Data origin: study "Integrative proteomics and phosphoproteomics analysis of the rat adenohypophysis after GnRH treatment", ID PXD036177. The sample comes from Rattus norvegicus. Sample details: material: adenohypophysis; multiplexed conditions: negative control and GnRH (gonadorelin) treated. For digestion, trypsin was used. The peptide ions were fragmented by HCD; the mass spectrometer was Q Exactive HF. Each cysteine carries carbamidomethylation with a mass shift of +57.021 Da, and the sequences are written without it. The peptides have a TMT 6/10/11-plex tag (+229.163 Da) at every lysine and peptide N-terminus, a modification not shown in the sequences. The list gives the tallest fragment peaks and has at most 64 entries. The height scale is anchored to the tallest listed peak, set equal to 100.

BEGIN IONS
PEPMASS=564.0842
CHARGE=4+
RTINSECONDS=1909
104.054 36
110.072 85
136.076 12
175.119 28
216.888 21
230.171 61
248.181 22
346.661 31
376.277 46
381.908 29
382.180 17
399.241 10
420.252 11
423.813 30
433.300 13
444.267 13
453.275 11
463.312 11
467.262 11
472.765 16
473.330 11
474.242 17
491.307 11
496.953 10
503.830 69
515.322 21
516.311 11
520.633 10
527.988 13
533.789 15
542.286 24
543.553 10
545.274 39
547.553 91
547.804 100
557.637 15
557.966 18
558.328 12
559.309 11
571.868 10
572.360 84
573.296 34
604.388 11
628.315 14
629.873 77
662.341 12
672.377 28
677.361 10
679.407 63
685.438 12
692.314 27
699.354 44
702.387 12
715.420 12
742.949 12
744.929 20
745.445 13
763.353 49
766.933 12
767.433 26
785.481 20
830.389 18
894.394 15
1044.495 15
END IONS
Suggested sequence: VDEVPDGAVKPPTNK
Probability correct: 90%
Alternatives: none in contention
Elemental formula: C92[13C]12H172N21[15N]3O30
Intensity explained: 13%
Backbone bonds with an ion: 7 of 14
Source protein: PC4 and SFRS1-interacting protein (Psip1, Q812D1)
Observed mass: 2252.308 Da
Order not fixed by the main ion series: V1-D2, E3-V4, G7-V9, P11-N14
Peak identities: 230.171 = whole tag, 376.277 = y1, 444.267 = b2, 527.988 = y11^3, 571.868 = y6^2, 672.377 = b4, 685.438 = y9^2, 742.949 = y10^2, 785.481 = y5